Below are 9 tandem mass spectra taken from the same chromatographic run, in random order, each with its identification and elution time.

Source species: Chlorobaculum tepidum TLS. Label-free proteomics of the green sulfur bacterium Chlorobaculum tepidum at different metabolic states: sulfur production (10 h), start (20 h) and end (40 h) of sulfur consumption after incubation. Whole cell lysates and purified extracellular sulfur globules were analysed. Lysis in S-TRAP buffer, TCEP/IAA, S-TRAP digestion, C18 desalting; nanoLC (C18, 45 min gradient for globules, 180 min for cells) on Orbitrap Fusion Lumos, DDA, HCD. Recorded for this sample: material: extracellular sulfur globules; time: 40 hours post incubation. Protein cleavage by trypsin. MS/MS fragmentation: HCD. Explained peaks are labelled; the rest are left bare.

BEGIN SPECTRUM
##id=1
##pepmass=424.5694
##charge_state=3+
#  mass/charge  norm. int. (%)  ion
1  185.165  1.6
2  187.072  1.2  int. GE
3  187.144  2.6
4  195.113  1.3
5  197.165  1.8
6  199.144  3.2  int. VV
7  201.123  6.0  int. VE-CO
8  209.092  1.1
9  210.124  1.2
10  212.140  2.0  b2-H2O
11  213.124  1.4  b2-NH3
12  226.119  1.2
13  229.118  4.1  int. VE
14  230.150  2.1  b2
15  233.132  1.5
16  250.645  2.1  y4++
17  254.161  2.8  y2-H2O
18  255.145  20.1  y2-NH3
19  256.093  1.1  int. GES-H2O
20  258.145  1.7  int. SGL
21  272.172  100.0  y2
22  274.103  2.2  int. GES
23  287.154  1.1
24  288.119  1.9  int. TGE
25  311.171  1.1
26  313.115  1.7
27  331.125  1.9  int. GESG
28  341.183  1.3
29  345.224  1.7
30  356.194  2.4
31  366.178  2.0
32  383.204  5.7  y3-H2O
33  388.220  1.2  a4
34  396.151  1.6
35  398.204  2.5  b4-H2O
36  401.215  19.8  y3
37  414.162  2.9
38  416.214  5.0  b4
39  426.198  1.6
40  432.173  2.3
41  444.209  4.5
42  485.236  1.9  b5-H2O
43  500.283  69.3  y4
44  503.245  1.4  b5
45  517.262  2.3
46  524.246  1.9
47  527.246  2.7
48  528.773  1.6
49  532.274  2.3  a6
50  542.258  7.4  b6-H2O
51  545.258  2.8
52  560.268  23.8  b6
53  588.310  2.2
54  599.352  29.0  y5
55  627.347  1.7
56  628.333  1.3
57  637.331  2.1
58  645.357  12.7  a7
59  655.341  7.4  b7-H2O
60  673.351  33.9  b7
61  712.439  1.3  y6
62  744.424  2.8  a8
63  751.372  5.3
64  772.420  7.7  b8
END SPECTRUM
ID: KTGESGLVVEPR 0.99
Eluted at 29.6 min

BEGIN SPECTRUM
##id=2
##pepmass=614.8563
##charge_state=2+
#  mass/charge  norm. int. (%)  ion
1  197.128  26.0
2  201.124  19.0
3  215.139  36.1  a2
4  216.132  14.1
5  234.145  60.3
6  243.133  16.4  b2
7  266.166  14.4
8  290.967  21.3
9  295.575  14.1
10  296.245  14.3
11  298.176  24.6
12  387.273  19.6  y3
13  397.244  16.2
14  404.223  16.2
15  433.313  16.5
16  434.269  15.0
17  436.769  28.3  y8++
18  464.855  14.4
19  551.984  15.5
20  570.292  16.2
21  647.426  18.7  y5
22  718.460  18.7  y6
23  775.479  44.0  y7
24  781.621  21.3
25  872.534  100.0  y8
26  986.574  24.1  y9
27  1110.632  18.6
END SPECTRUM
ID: EINPGAFIIVR 0.99
Eluted at 46.0 min

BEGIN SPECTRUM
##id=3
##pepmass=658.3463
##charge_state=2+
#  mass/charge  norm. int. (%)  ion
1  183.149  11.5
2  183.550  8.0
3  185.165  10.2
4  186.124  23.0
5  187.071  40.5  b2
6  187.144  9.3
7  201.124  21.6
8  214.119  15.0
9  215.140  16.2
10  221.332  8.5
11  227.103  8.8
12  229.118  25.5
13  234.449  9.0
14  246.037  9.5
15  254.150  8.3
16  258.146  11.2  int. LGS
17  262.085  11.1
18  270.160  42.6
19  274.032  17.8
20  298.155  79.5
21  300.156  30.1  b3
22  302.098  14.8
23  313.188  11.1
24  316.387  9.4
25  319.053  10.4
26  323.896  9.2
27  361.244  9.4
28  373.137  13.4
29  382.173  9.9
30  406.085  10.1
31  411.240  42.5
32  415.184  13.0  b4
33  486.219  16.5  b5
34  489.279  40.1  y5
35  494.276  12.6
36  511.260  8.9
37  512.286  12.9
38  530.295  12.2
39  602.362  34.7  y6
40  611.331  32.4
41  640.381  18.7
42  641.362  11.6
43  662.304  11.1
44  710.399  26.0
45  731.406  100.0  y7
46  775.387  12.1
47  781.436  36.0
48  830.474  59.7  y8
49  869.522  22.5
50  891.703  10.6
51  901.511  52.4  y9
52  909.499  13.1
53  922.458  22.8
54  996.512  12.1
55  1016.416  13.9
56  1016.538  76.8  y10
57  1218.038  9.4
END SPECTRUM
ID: DALDAVELGSAVR 0.99
Eluted at 41.0 min

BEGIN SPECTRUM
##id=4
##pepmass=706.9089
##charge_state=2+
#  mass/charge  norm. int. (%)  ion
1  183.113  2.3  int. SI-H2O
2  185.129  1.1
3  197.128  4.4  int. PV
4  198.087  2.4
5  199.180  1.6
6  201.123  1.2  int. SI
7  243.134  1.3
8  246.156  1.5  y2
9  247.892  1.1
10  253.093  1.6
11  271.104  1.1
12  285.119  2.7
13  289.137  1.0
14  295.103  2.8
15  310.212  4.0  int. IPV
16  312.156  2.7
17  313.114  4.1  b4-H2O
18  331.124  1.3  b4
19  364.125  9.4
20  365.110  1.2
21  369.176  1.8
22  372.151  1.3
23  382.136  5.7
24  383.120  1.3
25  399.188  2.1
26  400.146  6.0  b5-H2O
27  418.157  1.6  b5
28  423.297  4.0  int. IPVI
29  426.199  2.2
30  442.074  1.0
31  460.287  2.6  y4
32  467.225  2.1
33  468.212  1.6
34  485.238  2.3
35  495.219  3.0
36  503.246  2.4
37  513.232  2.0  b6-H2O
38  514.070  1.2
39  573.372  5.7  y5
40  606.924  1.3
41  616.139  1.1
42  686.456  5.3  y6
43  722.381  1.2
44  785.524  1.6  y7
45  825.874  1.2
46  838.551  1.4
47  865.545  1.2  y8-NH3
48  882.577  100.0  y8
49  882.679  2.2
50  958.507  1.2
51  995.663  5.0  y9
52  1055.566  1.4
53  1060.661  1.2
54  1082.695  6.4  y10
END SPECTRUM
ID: EGGSSIPVIIITAR 0.99
Eluted at 45.1 min

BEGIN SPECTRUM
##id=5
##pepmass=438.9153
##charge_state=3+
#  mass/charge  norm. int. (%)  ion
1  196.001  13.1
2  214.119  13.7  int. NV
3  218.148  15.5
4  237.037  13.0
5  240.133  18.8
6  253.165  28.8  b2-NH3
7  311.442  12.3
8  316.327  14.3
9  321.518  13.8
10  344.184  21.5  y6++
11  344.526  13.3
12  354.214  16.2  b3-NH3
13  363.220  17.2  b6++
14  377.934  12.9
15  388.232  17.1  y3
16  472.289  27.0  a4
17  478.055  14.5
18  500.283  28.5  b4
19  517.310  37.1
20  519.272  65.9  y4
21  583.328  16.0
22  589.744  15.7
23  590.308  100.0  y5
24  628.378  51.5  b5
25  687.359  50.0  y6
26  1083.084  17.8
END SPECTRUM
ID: LRTEKPAMNVR 0.99
Eluted at 27.4 min

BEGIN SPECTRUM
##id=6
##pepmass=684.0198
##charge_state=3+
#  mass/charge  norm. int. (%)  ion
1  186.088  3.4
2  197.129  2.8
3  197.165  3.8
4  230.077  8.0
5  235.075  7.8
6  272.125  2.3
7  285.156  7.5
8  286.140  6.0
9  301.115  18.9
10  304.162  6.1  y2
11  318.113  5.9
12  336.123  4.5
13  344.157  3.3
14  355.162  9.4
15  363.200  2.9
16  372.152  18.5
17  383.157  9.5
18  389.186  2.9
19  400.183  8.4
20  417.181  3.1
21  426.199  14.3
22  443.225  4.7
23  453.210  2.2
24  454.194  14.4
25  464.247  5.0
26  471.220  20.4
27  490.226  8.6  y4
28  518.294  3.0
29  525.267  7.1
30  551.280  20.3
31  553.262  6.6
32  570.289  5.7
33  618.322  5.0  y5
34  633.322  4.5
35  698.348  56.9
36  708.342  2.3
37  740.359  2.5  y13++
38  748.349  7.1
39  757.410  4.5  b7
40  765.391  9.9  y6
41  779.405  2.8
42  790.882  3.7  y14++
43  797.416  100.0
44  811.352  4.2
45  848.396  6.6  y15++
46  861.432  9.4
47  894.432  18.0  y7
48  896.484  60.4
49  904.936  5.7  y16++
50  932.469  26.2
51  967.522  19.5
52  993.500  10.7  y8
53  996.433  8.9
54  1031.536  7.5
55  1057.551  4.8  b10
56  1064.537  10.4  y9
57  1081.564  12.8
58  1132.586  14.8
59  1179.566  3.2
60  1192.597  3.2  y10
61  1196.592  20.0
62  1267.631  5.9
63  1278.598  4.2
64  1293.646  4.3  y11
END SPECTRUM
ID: KLIDTGETQAVEFKGEER 0.99
Probable second peptide in the scan: VADNAVVFSTSTR (2+, m/z 683.85): 286.140 [b3], 363.200 [y3], 400.183 [b4], 464.247 [y4], 471.220 [b5], 551.280 [y5], 570.289 [b6], 698.348 [y6], 797.416 [y7], 896.484 [y8], 967.522 [y9], 1081.564 [y10], 1196.592 [y11], 1267.631 [y12]
Eluted at 34.1 min

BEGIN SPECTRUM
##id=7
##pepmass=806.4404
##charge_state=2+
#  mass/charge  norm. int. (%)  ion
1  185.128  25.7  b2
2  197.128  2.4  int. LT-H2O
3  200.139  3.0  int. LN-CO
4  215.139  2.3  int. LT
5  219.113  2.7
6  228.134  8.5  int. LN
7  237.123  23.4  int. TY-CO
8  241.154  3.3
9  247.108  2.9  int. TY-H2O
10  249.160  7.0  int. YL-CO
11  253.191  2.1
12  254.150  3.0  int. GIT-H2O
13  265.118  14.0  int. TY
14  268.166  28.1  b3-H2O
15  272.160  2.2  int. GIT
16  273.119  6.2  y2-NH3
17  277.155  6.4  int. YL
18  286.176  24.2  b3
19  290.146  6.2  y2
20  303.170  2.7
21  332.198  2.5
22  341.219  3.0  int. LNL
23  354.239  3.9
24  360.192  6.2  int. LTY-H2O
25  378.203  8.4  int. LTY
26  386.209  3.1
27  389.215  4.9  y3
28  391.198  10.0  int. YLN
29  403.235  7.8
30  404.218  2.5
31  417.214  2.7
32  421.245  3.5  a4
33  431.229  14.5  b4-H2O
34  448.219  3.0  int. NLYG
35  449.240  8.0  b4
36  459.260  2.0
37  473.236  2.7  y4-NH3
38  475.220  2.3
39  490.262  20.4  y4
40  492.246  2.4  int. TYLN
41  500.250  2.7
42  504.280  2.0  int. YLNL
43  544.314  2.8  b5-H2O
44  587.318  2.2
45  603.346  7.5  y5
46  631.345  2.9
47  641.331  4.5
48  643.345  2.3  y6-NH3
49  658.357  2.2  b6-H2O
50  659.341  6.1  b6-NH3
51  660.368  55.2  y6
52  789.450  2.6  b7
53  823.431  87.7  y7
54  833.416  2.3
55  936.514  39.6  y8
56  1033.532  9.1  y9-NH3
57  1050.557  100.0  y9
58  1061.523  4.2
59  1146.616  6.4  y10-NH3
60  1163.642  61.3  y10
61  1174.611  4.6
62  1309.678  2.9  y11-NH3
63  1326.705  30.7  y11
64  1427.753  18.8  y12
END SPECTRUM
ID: ALTYLNLYGITVDR 0.99
Eluted at 48.1 min

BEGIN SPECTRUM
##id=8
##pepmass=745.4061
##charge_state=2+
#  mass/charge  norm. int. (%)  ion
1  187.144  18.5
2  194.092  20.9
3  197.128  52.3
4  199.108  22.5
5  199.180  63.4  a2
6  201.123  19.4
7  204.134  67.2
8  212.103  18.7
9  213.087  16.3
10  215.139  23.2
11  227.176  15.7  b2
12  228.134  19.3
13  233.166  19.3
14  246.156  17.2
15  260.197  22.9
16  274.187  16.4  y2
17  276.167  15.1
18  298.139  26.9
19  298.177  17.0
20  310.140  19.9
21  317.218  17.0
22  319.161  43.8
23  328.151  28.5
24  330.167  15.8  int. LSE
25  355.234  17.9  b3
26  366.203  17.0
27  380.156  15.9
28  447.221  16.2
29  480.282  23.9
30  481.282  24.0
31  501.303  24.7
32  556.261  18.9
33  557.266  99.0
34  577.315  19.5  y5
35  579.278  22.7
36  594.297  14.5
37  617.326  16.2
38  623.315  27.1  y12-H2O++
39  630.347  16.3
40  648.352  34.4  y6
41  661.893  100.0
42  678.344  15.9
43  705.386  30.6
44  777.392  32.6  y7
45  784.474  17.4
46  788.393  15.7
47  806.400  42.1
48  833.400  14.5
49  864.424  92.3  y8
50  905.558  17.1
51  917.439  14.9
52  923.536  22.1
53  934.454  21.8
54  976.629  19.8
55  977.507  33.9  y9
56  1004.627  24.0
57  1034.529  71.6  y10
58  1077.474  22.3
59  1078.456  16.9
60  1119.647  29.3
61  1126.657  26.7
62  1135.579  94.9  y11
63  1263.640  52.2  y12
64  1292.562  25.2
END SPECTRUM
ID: IIQTGLSEATMAVR 0.99
Eluted at 38.7 min

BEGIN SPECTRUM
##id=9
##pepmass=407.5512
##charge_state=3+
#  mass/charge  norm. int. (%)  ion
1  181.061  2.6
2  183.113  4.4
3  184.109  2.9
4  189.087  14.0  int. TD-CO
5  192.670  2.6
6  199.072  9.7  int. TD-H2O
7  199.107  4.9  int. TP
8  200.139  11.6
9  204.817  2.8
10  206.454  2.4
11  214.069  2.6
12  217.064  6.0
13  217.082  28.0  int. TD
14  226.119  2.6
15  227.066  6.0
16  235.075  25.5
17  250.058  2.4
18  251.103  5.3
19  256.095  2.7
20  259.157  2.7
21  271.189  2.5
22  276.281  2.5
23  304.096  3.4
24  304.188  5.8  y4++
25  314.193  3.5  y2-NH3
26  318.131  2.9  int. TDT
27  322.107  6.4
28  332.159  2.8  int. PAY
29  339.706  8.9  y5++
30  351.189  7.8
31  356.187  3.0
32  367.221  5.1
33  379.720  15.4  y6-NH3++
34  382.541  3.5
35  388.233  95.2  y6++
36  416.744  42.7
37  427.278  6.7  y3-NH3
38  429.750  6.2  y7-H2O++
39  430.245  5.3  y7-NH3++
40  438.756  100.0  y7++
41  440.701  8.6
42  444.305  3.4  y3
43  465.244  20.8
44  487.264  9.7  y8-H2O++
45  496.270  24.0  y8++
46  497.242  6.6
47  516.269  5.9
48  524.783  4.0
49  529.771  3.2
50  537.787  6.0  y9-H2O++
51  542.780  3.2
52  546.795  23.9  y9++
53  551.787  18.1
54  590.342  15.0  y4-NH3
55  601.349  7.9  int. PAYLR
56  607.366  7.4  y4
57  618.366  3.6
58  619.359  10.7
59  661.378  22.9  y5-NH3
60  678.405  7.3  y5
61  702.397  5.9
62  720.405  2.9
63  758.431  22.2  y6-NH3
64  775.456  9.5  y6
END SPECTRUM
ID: GATDTPAYLRR 0.99
Eluted at 28.7 min